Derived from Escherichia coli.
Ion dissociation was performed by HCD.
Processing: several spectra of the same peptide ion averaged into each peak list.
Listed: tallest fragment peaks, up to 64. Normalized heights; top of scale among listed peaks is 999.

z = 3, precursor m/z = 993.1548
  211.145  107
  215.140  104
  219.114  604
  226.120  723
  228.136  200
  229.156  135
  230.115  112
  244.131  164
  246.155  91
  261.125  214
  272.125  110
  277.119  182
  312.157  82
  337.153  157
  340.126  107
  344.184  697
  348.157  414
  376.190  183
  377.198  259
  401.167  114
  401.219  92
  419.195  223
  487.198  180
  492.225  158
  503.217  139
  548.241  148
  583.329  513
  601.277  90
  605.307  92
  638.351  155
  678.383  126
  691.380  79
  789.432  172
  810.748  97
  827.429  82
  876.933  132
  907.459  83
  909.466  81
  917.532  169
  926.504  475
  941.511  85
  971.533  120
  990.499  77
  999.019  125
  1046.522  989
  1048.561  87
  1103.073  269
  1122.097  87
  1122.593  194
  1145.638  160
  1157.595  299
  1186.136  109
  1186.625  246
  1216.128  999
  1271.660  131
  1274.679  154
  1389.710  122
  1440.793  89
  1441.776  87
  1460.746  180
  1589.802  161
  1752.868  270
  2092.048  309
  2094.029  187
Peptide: AFEAEPQLPEIYEADEEVKALIDMAR, near certain, 99%
Elemental formula: C132H205N31O45S; Cleavages seen: 18 of 25; Protein match: DNA polymerase III subunit alpha (dnaE, P10443); Residues: 474-499; Protein's organism: Escherichia coli; Residues the ladder does not order: A1-F2, P6-Q7, P9-I11, E17-V18, A20-L21, A25-R26
Peak identities: y18^2 = 1046.52, b2 = 219.11, b3 = 348.16, y18 = 2092.05, y15 = 1752.87, y19^2 = 1103.07, y3 = 377.20, b4 = 419.20, y13 = 1460.75, y7 = 789.43, y8 = 917.53, y14 = 1589.80, y10 = 1145.64, y4 = 492.23, y11 = 1274.68, b5 = 548.24, y15^2 = 876.93, PQLPEI internal = 678.38, y12 = 1389.71, y5 = 605.31, y2 = 246.16